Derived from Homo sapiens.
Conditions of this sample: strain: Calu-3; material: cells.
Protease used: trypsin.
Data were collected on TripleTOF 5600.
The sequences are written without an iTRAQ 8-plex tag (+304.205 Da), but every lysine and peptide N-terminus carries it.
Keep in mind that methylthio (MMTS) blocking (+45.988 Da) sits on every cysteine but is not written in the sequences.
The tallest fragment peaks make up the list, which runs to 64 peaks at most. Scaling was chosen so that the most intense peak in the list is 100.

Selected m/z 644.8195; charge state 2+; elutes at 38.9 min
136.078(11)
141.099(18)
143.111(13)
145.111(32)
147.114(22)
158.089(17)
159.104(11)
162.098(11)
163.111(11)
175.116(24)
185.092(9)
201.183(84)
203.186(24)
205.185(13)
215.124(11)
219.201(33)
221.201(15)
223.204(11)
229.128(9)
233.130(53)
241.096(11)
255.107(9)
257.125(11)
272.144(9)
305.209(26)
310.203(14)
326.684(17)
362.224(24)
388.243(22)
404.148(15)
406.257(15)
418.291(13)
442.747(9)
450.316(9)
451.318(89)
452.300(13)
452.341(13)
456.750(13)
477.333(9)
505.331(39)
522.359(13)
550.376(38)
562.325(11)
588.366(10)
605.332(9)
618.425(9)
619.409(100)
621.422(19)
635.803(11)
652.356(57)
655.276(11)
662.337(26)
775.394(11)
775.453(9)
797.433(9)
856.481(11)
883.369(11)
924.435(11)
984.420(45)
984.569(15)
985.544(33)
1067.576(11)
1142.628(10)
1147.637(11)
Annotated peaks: Imm-Y (136.078); y1-NH3 (158.089); y1 (175.116); cleaved tag (305.209); y3-NH3 (404.148); b1 (406.257); a2 (477.333); b2 (505.331); precursor-H2O^2 (635.803); y5 (655.276); b4 (797.433); y7 (883.369)
Rank 1: TVEYAPCR (confidence 0.90)
Modified residues: only the fixed ones
Elemental formula: C48[13C]7H89N14[15N]O16S2
Calculated monoisotopic mass: 1287.6258 Da
Precursor mass error: -1.1 ppm
Cleavages seen: 5 of 7
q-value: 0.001
Source protein: Integrin alpha-V (ITGAV, P06756)
Location: 166-173
Taxon: Homo sapiens
Measured neutral mass: 1287.624 Da